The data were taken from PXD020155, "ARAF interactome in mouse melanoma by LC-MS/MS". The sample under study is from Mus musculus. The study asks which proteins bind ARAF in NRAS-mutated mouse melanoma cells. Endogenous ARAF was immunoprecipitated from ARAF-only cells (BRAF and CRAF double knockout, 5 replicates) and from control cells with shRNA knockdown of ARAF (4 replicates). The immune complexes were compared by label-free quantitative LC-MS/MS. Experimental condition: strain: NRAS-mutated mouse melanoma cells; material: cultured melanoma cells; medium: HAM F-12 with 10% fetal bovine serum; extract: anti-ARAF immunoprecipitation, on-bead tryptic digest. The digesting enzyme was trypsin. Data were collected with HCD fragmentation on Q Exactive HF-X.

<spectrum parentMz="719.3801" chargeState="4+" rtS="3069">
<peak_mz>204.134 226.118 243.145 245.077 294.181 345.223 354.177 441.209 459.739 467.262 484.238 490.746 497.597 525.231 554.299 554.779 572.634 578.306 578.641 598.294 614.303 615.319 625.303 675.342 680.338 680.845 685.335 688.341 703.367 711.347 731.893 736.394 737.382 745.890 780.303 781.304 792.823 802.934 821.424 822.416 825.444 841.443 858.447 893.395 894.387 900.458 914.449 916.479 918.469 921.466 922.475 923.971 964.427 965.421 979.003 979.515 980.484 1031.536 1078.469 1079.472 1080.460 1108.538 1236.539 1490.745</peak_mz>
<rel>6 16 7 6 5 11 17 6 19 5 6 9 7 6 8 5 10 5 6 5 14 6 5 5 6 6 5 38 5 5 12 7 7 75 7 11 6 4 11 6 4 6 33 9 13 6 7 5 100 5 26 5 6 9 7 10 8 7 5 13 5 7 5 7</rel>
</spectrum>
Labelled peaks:
mz,ion
918.469,y8
745.890,b13^2
858.447,b15^2
922.475,b16^2
459.739,y8^2
354.177,int(PQQ)
226.118,int(PQ)
821.424,y7
572.634,b15^3
737.382,b6
497.597,b13^3
1108.538,b9
979.003,b17^2
615.319,b16^3
680.845,b12-NH3^2
900.458,y8-H2O
680.338,b12-H2O^2
441.209,int(PSQQ)
484.238,b4
685.335,int(PSQQLM)
554.779,b9^2
467.262,int(LPQQ)
Plausible peptides:
  KPEEPRFSHPTALPQQLPSQQLMSK, strong
Mods: none
Bond coverage: 8 of 24
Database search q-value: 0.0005
Protein: La-related protein 1 (Larp1, Q6ZQ58)
Location: 550-574
Organism: Mus musculus
Precursor neutral mass: 2873.491 Da
Residues whose order the peaks leave open: K1-E4, P5-R6, F7-H9, P10-L13, P14-Q15, S19-K25